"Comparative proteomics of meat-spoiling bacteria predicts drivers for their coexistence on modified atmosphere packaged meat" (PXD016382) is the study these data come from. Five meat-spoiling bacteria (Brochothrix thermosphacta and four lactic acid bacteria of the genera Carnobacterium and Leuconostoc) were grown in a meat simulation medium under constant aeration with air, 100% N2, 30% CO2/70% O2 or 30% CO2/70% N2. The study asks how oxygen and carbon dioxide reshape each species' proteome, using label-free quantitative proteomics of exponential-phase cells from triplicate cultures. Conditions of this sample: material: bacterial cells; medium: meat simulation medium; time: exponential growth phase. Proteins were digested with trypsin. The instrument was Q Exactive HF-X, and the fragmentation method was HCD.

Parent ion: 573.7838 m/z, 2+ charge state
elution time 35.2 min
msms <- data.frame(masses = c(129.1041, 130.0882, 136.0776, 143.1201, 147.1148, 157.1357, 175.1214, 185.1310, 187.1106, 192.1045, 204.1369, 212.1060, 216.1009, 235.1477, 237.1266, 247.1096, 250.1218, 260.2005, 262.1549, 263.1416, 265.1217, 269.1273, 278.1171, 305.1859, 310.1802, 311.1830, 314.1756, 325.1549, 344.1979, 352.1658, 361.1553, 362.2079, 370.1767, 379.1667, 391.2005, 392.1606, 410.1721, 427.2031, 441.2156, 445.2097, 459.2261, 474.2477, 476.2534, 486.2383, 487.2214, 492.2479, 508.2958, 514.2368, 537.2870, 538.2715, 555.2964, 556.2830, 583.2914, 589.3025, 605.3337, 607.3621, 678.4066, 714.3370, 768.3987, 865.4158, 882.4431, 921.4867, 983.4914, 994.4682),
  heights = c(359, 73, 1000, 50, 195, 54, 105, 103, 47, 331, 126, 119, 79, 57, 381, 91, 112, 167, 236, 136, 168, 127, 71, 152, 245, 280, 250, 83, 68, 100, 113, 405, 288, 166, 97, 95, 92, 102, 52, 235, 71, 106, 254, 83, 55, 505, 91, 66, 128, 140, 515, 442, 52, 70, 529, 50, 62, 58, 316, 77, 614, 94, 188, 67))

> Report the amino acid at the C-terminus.
Arginine, R.

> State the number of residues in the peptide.
Residues: 9.

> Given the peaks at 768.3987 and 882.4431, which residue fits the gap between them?
Spacing 114.0444 -> asparagine (N), residue mass 114.0429.

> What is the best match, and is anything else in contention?
YTNYITESR
P(correct): 99%
Runners-up: -

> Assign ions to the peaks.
{"175.1214": "y1", "262.1549": "y2", "391.2005": "y3", "492.2479": "y4", "605.3337": "y5", "768.3987": "y6", "882.4431": "y7", "983.4914": "y8", "265.1217": "b2", "379.1667": "b3", "865.4158": "y7-NH3", "247.1096": "b2-H2O", "361.1553": "b3-H2O", "237.1266": "a2", "136.0776": "Imm-Y"}

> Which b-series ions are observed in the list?
b2 and b3.

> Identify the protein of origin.
DUF975 family protein (RAK27_03410, A0AAW9JYB8, Carnobacterium maltaromaticum), residues 182 to 190.